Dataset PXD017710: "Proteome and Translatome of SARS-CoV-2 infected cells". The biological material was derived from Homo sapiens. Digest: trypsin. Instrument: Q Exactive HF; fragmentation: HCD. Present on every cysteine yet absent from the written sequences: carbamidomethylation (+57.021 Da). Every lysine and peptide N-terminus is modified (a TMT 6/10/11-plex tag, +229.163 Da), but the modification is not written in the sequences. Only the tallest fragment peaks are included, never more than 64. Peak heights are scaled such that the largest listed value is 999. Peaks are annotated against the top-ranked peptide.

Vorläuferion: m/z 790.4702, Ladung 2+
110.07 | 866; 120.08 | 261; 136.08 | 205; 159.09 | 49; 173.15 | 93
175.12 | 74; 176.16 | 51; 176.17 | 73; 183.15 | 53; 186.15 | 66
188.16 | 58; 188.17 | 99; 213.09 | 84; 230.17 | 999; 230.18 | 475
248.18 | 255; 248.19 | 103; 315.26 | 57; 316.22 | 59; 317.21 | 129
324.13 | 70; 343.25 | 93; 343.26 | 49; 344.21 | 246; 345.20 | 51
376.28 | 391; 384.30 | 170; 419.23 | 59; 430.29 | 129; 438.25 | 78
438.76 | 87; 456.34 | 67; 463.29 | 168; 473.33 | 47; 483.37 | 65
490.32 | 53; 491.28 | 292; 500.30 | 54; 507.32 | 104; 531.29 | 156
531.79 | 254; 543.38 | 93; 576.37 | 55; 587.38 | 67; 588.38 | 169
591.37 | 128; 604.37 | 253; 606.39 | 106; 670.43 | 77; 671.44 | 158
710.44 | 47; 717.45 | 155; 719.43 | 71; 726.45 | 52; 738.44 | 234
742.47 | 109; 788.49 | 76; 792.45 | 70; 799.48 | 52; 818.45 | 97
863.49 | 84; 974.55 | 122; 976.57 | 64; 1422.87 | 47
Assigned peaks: y1 +K at 376.28, y2 +M at 507.32, y3 +V at 606.39, y5 +AD at 792.45, y6 +A at 863.49, y7 +L at 976.57, b1 +N at 344.21, b2 +F at 491.28, b3 +I at 604.37, b4 +L at 717.45, b5 +A at 788.49, b7 +AD at 974.55, a1 at 316.22, a2 at 463.29, a3 at 576.37, imm. F at 120.08, cleaved tag at 230.17
Peptide call: NFILAADVMK
Confidence: 99%
Mods: only the fixed ones | Molecular formula: C67[13C]8H124N14[15N]2O18S | Calculated mass: 1578.9209 Da | Precursor mass error: +3.1 ppm | Matched intensity: 38% | Backbone bonds with an ion: 8 of 9 | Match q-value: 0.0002 | Protein: Cleavage and polyadenylation specificity factor subunit 1 (CPSF1, Q10570) | Measured neutral mass: 1578.926 Da